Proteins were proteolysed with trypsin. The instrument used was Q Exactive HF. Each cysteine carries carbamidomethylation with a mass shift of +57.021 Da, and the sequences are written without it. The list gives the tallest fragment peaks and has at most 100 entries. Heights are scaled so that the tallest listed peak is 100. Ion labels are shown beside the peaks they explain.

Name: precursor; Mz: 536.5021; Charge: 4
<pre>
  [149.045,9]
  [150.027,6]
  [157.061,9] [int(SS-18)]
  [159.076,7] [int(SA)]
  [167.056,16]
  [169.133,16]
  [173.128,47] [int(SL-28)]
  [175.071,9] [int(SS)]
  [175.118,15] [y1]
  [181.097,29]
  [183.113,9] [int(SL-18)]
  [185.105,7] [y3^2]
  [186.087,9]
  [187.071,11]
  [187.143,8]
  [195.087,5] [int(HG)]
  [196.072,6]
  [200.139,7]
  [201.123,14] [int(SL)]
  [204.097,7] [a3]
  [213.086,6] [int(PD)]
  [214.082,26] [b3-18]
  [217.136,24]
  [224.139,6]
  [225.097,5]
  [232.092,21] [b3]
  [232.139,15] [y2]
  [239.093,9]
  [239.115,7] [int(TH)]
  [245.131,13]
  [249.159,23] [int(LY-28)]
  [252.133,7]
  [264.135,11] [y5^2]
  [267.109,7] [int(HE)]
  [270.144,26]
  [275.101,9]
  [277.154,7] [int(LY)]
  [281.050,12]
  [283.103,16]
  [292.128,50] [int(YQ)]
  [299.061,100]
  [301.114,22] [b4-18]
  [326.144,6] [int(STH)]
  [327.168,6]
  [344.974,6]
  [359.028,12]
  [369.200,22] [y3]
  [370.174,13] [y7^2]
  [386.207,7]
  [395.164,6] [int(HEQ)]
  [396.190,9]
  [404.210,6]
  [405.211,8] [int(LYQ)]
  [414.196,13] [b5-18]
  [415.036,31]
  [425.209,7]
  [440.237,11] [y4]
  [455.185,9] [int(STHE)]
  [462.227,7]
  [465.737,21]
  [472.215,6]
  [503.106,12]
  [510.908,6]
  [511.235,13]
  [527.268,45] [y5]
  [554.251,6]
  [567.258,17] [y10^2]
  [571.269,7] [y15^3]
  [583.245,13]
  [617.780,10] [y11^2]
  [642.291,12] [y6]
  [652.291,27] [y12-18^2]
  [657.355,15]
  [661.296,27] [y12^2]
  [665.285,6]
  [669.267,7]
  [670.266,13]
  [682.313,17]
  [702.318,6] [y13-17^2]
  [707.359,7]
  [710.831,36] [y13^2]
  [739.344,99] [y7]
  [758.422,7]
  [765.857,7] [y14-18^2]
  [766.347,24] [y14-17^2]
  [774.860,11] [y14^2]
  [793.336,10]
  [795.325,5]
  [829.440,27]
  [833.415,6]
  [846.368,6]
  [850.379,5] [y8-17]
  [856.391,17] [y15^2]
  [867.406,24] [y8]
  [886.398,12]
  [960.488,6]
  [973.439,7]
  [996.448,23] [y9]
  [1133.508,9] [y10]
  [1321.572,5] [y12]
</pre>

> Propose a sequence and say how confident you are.
SGSSLYQVSTHEQPDSAHGR [99%]

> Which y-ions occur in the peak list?
y1, y2, y3, y4, y5, y6, y7, y8, y9, y10, y11, y12, y13, y14 and y15.

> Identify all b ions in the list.
b3.